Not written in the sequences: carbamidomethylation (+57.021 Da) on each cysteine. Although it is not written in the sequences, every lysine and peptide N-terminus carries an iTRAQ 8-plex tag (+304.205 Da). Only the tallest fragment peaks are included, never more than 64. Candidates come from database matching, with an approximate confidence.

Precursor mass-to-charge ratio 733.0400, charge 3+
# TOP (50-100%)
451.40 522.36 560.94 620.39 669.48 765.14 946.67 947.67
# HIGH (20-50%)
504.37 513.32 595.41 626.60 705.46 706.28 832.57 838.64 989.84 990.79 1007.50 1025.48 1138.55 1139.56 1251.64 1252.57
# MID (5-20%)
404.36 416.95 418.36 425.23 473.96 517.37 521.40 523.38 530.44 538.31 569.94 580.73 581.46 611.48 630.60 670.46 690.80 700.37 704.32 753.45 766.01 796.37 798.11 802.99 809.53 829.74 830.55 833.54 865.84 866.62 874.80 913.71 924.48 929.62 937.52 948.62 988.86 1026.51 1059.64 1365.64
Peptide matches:
1. NCETDTLINYM[Oxidation]AK (firm)
Modifications: oxidation on M11
Formula: C79[13C]14H153N23[15N]2O31S2
Calculated monoisotopic mass: 2196.1016 Da
Mass error: -1.6 ppm
Observed mass: 2196.098 Da
Peak annotations: 451.40 -> y1 | 522.36 -> y2 | 669.48 -> y3 | 832.57 -> y4 | 416.95 -> y4²⁺ | 946.67 -> y5 | 473.96 -> y5²⁺ | 1059.64 -> y6 | 530.44 -> y6²⁺ | 924.48 -> b5 | 1025.48 -> b6 | 513.32 -> b6²⁺ | 1138.55 -> b7 | 569.94 -> b7²⁺ | 1251.64 -> b8 | 626.60 -> b8²⁺ | 1365.64 -> b9 | 765.14 -> b10²⁺ | 838.64 -> b11²⁺ | 1007.50 -> b6-H2O | 560.94 -> b7-H2O²⁺ | 504.37 -> y2-H2O or b6-H2O²⁺ | 523.38 -> y2 M+1 | 670.46 -> y3 M+1 | 833.54 -> y4 M+1 | 1026.51 -> b6 M+1 | 1139.56 -> b7 M+1 | 1252.57 -> b8 M+1

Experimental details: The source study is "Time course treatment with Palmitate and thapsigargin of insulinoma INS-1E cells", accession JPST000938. Sampled organism(s): Rattus rattus. Sample conditions: material: INS-1E insulinoma cells; strain: INS-1E. For digestion, trypsin was used. The mass spectrometer used was LTQ Orbitrap Velos, with CID as the fragmentation method. Fragment m/z values are accurate only to about 0.5.